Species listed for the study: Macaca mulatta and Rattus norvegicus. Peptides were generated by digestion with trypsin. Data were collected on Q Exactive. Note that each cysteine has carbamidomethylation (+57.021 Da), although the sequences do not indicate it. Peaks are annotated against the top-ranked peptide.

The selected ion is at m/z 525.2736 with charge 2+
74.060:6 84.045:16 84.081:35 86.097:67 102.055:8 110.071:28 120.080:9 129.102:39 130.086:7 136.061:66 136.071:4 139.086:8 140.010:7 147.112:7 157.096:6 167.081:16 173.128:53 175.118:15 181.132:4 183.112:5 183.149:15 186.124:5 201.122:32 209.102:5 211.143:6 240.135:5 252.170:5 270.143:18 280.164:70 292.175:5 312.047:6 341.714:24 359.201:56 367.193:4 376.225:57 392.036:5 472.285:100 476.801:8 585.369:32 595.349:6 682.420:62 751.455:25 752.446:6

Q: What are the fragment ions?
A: 175.118 [y1+]; 359.201 [y3+]; 472.285 [y4+]; 585.369 [y5+]; 682.420 [y6+]; 341.714 [y6++]; 201.122 [b2+]; 376.225 [y7-H3PO4++]; 183.112 [b2-H2O+]; 270.143 [b3-H3PO4+]; 367.193 [b4-H3PO4+]; 173.128 [a2+]; 183.149 [internal PI-CO]; 211.143 [internal PI]; 86.097 [imm L/I]

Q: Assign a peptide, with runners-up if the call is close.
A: SLS(ph)PILPSR (prob. 99%)

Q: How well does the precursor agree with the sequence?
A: By calculation the m/z is 525.2732, which means an error of +0.8 ppm.

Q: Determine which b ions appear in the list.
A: b2.

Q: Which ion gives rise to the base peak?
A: m/z 472.285: y4+, the last 4 residues (LPSR), charge 1+.